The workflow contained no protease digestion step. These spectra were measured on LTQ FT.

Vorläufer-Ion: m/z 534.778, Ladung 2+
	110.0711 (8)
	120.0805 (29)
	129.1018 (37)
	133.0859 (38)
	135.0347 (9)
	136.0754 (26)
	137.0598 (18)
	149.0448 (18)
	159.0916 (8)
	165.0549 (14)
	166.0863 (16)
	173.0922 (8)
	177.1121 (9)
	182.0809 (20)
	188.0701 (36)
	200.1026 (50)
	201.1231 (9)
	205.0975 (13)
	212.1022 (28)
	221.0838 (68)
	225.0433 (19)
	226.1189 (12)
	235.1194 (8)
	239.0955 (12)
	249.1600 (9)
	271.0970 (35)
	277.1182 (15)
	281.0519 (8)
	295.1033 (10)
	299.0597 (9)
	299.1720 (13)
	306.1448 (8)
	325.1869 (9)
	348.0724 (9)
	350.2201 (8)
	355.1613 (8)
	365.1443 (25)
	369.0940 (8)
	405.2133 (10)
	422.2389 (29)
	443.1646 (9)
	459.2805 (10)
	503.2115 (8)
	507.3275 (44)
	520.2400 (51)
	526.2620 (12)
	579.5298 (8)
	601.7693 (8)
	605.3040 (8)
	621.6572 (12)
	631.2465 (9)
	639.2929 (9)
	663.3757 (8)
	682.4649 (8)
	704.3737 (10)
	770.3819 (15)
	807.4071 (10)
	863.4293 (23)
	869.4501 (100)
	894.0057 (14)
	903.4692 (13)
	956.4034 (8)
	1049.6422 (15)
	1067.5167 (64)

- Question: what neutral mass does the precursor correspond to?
  Mass (neutral) 1067.541 Da, computed as (m/z − 1.00728) × 2.

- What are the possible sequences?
    AQVIHPQEF | 95%

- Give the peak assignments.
  y1 at 166.0863 | y4 at 520.2400 | y6 at 770.3819 | y7 at 869.4501 | b2 at 200.1026 | b3 at 299.1720 | b8 at 903.4692 | y2-H2O at 277.1182 | y4-NH3 at 503.2115 | y5-H2O at 639.2929 | p-NH3²⁺ at 526.2620 | internal-VIH at 350.2201 | internal-PQE at 355.1613 | imm(H) at 110.0711 | imm(F) at 120.0805

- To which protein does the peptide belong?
  Dynein axonemal assembly factor 3 (DNAAF3, Q8N9W5), residues 222 to 230.